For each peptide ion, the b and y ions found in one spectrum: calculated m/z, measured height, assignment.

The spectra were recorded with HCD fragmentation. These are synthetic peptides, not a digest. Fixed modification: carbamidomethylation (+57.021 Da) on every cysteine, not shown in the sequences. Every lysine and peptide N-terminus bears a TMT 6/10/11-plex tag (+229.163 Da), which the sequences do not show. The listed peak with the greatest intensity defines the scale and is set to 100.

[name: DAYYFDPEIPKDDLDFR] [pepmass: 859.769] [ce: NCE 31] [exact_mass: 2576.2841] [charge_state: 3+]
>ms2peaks
#1 (175.119) 3 = y1
#2 (322.187) 50 = y2
#3 (345.197) 4 = b1
#4 (416.234) 4 = b2
#5 (550.298) 7 = y4
#6 (579.298) 6 = b3
#7 (617.835) 8 = y8^2
#8 (665.325) 5 = y5
#9 (674.377) 8 = y9^2
#10 (742.361) 6 = b4
#11 (787.425) 100 = y11^2
#12 (889.429) 3 = b5
#13 (956.990) 5 = b12^2
#14 (1000.004) 1 = y14^2
#15 (1004.456) 66 = b6
#16 (1014.504) 7 = b13^2
#17 (1117.054) 1 = y16^2
#18 (1128.559) 24 = b15^2
#19 (1202.094) 1 = b16^2
#20 (1230.552) 4 = b8
#21 (1234.663) 6 = y8
#22 (1343.636) 2 = b9
$$$$

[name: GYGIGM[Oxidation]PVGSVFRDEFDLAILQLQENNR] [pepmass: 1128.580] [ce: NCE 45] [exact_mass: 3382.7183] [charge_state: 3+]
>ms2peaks
#1 (175.119) 61 = y1
#2 (287.192) 72 = b1
#3 (289.162) 31 = y2
#4 (403.205) 40 = y3
#5 (450.255) 48 = b2
#6 (507.276) 100 = b3
#7 (532.247) 14 = y4
#8 (620.361) 49 = b4
#9 (660.306) 15 = y5
#10 (677.382) 98 = b5
#11 (773.390) 17 = y6
#12 (824.417) 17 = b6
#13 (841.432) 5 = b14^2
#14 (901.449) 15 = y7
#15 (979.488) 4 = b16^2
#16 (987.506) 4 = y16^2
#17 (1014.533) 29 = y8
#18 (1037.001) 4 = b17^2
#19 (1093.543) 2 = b18^2
#20 (1110.574) 5 = y18^2
#21 (1127.617) 13 = y9
#22 (1154.090) 4 = y19^2
#23 (1198.654) 15 = y10
#24 (1280.661) 6 = y22^2
#25 (1311.738) 34 = y11
#26 (1362.717) 3 = b23^2
#27 (1426.765) 5 = y12
#28 (1573.833) 5 = y13
#29 (1702.876) 3 = y14
$$$$

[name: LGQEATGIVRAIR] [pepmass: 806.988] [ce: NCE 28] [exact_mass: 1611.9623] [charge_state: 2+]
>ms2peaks
#1 (175.119) 100 = y1
#2 (288.203) 10 = y2
#3 (343.254) 73 = b1
#4 (359.240) 31 = y3
#5 (400.276) 33 = b2
#6 (478.804) 7 = y9^2
#7 (515.341) 6 = y4
#8 (528.334) 35 = b3
#9 (543.325) 4 = y10^2
#10 (607.354) 4 = y11^2
#11 (614.410) 7 = y5
#12 (627.872) 33 = b10^2
#13 (635.865) 13 = y12^2
#14 (657.377) 67 = b4
#15 (663.391) 21 = b11^2
#16 (719.933) 44 = b12^2
#17 (784.515) 19 = y7
#18 (829.462) 20 = b6
#19 (885.563) 10 = y8
#20 (886.483) 36 = b7
#21 (956.600) 37 = y9
#22 (999.567) 38 = b8
#23 (1085.643) 12 = y10
#24 (1098.636) 18 = b9
#25 (1213.701) 7 = y11
#26 (1254.737) 25 = b10
#27 (1270.723) 35 = y12
#28 (1325.774) 8 = b11
#29 (1438.858) 60 = b12
$$$$

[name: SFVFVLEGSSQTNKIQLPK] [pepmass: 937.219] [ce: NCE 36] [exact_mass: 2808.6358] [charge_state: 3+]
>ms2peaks
#1 (317.202) 21 = b1
#2 (376.276) 25 = y1
#3 (464.271) 29 = b2
#4 (473.328) 100 = y2
#5 (563.339) 39 = b3
#6 (586.413) 18 = y3
#7 (592.910) 7 = y6^2
#8 (649.932) 7 = y7^2
#9 (700.456) 7 = y8^2
#10 (710.407) 43 = b4
#11 (714.471) 21 = y4
#12 (764.485) 4 = y9^2
#13 (808.001) 7 = y10^2
#14 (809.476) 39 = b5
#15 (827.555) 11 = y5
#16 (851.517) 4 = y11^2
#17 (880.028) 21 = y12^2
#18 (922.560) 25 = b6
#19 (944.549) 14 = y13^2
#20 (992.051) 21 = b14^2
#21 (1001.091) 25 = y14^2
#22 (1048.593) 18 = b15^2
#23 (1050.625) 14 = y15^2
#24 (1051.603) 25 = b7
#25 (1108.624) 4 = b8
#26 (1112.623) 29 = b16^2
#27 (1124.159) 21 = y16^2
#28 (1169.165) 21 = b17^2
#29 (1173.693) 11 = y17^2
#30 (1195.656) 7 = b9
#31 (1247.228) 7 = y18^2
$$$$

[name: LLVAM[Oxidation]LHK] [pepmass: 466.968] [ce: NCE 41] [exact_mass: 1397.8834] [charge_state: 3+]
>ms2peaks
#1 (257.171) 63 = y2^2
#2 (313.713) 5 = y3^2
#3 (343.254) 40 = b1
#4 (376.276) 100 = y1
#5 (456.338) 78 = b2
#6 (513.335) 61 = y2
#7 (555.407) 79 = b3
#8 (626.444) 86 = b4
#9 (773.479) 7 = b5
$$$$